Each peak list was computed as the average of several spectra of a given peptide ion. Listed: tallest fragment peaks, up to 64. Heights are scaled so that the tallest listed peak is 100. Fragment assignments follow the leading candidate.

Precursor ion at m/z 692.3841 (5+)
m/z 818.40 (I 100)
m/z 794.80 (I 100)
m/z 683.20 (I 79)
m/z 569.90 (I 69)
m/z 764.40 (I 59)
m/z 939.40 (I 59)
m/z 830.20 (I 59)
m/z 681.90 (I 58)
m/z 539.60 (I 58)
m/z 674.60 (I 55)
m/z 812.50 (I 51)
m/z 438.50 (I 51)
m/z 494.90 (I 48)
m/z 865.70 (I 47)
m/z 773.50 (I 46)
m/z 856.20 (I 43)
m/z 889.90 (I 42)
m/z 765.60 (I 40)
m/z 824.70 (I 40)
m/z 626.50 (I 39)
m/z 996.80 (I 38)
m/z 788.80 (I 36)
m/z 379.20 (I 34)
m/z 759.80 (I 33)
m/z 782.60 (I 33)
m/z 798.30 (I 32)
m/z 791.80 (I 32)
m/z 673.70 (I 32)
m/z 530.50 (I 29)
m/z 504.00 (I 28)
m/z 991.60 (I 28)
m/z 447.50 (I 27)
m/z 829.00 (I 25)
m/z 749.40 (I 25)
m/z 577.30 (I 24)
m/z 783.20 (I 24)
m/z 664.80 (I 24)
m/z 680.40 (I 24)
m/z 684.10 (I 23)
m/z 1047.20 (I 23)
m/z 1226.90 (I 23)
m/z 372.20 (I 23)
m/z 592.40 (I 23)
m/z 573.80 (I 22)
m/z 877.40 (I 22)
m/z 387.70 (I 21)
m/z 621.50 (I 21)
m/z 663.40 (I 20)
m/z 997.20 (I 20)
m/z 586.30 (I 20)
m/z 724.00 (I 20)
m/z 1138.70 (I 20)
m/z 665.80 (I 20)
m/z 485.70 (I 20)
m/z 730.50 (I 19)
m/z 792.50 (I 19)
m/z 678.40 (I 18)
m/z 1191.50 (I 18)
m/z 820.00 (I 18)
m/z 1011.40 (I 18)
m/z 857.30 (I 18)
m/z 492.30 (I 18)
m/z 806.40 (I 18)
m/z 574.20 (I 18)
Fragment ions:
y13(2+) 773.50
y14(2+) +L 830.20
y15(2+) +A 865.70
y16(2+) +F 939.40
y17(2+) +D 996.80
y18(2+) +T 1047.20
y21(2+) +SSN 1191.50
y21(3+) 794.80
y22(2+) +A 1226.90
y22(3+) 818.40
b5 592.40
b7 +SL 792.50
b8(2+) +T 447.50
b9(2+) +L 504.00
b10(2+) +A 539.60
b15(2+) 791.80
b19-18(2+) 991.60
b16(3+) or y15(3+) 577.30
b12(2+) or y16(3+) 626.50
y23(3+) or b16-18(2+) 856.20
b21(2+) or y20-18(2+) 1138.70
Sequence: GRQLHSLTLASSNTDFALSLYKKLALRNPDK
Chance of being right: 99%
Modified residues: none
Elemental formula: C153H253N45O46
Explained intensity: 39%

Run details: Organism(s): Rattus norvegicus. For these spectra the fragmentation method was CID. Fragments were measured at unit resolution, so match them within 0.5 m/z.